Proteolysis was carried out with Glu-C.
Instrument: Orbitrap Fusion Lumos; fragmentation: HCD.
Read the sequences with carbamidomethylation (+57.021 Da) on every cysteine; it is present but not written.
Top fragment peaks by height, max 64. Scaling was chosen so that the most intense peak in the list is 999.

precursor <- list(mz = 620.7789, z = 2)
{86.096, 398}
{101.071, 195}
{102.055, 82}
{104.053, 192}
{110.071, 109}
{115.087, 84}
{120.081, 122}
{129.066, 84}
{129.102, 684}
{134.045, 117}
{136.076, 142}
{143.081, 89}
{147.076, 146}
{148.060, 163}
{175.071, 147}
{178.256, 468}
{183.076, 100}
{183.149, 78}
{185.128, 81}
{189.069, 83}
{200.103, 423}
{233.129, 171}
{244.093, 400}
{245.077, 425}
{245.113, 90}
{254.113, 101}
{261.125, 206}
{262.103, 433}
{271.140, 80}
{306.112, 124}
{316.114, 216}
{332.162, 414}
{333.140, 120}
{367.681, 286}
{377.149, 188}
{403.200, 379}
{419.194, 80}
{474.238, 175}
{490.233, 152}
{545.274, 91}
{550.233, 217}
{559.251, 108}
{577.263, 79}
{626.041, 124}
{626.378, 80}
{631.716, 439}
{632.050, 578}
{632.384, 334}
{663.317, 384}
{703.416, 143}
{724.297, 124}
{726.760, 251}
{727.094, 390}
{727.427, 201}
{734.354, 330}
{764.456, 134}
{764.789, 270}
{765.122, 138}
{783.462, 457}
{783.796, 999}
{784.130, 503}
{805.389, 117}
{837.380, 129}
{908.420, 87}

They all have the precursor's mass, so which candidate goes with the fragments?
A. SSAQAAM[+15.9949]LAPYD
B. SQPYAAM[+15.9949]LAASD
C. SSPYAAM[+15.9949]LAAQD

C, SSPYAAM[+15.9949]LAAQD. Matched b and y ions per candidate: 2 for A, 1 for B and 8 for C.

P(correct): 0.99
Explained peaks: immonium L/I at 86.096, immonium Q at 101.071, immonium M at 104.053, y1 at 134.045, immonium Y at 136.076, a2 at 147.076, b2 at 175.071, y2-H2O at 244.093, y2-NH3 at 245.077, b3-H2O at 254.113, y2 at 262.103, int(AAQ) at 271.140, y3-NH3 at 316.114, int(PYA) at 332.162, y3 at 333.140, int(PYAA) at 403.200, int(SPYA) at 419.194, int(PYAAM[+15.9949]) at 550.233, b6-H2O at 559.251, b6 at 577.263, int(PYAAM[+15.9949]L) at 663.317, b7 at 724.297, b8 at 837.380, b9 at 908.420